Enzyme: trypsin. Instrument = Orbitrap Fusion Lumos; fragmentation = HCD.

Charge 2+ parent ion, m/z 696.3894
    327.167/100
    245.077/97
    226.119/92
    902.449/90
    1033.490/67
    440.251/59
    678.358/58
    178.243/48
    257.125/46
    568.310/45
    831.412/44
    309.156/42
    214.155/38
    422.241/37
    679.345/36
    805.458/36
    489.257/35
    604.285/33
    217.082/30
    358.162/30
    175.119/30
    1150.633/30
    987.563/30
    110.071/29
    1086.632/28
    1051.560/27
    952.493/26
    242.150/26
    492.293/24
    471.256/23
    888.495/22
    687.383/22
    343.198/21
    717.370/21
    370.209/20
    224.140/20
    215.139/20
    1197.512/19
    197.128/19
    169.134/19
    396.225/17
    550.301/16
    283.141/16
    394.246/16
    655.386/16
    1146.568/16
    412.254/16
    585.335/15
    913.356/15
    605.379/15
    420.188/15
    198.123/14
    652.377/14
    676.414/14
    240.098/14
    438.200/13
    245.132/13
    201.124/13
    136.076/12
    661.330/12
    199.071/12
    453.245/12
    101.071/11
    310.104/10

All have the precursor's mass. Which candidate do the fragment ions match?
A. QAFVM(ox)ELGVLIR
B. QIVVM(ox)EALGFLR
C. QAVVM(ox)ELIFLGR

Which one? B, QIVVM(ox)EALGFLR. b and y ions matched in the spectrum: 1 for A, 9 for B and 3 for C.

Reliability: confident, 99%
Marked peaks:
175.119,y1+
492.293,y4+
605.379,y5+
676.414,y6+
805.458,y7+
952.493,y8+
1051.560,y9+
1150.633,y10+
242.150,b2+
888.495,y8-CH4SO+
987.563,y9-CH4SO+
1086.632,y10-CH4SO+
224.140,b2-H2O+
101.071,a1+
214.155,a2+
687.383,p-H2O++